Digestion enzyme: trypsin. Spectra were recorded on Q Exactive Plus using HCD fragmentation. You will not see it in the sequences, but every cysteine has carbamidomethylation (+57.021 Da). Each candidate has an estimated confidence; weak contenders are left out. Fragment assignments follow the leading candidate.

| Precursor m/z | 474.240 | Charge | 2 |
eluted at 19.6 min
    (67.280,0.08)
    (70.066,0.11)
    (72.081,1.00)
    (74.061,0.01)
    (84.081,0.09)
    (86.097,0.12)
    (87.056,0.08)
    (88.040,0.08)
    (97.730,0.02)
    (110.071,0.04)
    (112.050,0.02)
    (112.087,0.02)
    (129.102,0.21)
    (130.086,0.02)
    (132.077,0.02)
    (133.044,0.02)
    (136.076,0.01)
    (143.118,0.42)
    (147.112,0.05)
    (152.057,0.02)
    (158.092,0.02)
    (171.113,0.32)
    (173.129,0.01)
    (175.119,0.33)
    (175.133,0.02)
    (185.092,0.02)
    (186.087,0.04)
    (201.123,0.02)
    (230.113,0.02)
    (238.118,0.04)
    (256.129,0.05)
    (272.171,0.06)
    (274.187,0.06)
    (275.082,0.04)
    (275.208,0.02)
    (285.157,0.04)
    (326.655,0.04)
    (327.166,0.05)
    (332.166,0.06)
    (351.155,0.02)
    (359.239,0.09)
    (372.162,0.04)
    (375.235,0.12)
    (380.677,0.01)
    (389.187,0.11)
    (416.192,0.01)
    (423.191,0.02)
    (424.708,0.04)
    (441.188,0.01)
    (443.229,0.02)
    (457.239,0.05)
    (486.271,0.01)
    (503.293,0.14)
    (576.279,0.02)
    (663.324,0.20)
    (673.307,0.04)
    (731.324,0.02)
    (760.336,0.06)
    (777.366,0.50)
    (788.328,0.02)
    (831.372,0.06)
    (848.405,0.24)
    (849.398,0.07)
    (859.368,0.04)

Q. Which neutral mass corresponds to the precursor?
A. Multiplying (m/z − 1.00728) by 2 gives a neutral mass of 946.465 Da.

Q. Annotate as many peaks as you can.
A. 72.081 imm(V), 777.366 y6, 143.118 a2, 175.119 y1, 171.113 b2, 848.405 y7, 663.324 y5, 503.293 y4, 375.235 y3, 389.187 y6^2, 87.056 imm(N), 274.187 y2, 760.336 y6-NH3, 332.166 y5^2, 831.372 y7-NH3, 275.082 int. NC, 285.157 b3, 424.708 y7^2, 186.087 int. AN, 158.092 y1-NH3, 133.044 imm(C(cam)), 112.087 imm(R-NH3), 201.123 int. TV, 230.113 int. QT, 416.192 y7-NH3^2, 173.129 int. TV-CO, 380.677 y6-NH3^2, 74.061 imm(T), 486.271 y4-NH3

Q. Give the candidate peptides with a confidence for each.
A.
1. VANCQTVR (confident, 99%)

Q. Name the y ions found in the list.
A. y1, y2, y3, y4, y5, y6 and y7.

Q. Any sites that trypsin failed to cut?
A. The peptide contains none.

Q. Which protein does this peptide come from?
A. Transformation/transcription domain-associated protein (TRRAP, Q9Y4A5), residues 617 to 624.